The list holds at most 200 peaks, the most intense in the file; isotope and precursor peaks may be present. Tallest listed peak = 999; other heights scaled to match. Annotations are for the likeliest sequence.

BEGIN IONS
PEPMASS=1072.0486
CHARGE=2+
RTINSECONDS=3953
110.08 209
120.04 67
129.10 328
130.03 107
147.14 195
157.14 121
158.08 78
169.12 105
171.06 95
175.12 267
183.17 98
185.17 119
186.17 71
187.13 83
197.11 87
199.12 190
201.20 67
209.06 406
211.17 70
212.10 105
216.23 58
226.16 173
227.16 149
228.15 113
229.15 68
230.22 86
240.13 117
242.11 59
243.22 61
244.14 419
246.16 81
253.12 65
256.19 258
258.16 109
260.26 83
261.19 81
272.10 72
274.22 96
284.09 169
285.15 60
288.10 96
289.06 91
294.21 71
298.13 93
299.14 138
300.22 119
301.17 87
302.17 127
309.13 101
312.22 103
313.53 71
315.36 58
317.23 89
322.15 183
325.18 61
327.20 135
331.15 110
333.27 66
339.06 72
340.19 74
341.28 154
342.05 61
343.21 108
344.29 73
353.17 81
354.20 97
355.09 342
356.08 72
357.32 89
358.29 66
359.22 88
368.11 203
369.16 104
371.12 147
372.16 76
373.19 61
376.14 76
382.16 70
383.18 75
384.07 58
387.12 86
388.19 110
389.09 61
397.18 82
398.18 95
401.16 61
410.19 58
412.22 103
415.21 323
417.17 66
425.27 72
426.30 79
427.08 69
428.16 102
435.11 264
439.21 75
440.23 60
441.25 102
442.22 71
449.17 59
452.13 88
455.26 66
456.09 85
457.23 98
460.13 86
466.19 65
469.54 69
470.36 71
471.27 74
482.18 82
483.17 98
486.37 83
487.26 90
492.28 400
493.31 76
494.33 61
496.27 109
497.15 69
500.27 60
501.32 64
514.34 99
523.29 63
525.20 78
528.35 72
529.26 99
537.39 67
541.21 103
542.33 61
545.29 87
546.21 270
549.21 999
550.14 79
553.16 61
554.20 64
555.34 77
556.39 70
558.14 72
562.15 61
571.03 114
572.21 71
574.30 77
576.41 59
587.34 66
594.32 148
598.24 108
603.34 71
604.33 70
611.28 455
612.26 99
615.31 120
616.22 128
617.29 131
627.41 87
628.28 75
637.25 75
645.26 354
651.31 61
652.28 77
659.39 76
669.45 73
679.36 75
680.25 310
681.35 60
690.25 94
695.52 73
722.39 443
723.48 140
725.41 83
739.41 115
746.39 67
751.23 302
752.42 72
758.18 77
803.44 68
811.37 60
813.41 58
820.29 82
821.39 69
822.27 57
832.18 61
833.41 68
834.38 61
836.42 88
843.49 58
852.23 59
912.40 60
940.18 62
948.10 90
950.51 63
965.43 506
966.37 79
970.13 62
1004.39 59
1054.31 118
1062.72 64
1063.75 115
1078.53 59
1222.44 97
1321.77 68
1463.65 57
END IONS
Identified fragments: 147.14 = y1 +K, 244.14 = y2 +P, 514.34 = y5 +AAQ, 611.28 = y6 +P, 739.41 = y7 +K, 965.43 = y9 +PE, 1222.44 = y11 +EQ, 1321.77 = y12 +V, 1463.65 = y14 +AA, 209.06 = b2 +GE[Cation:Na], 322.15 = b3 +I, 435.11 = b4 +L, 492.28 = b5 +G, 549.21 = b6 +G, 680.25 = b7 +M, 751.23 = b8 +A, 129.10 = y1-H2O, 226.16 = y2-H2O, 354.20 = y3-H2O, 496.27 = y5-H2O, 722.39 = y7-NH3, 417.17 = b4-H2O, 294.21 = a3, 493.31 = b5 isotope, 550.14 = b6 isotope, 612.26 = y6 isotope, 681.35 = b7 isotope, 723.48 = y7-NH3 isotope, 752.42 = b8 isotope, 966.37 = y9 isotope
Peptide call: GEILGGMAAVEQPEKPAAQPK and a sodium ion in place of a proton (+21.982 Da), position not fixed by the fragments
Est. probability: 90%
Other candidates: n/a

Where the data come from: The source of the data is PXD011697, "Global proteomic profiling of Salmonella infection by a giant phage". The analysed material came from Salmonella phage SPN3US. The sample: material: cells; medium: M9CA medium with glucose. The protease used was trypsin. The instrument in this experiment was Orbitrap Fusion Lumos. Fragments were measured at unit resolution, so match them within 0.5 m/z.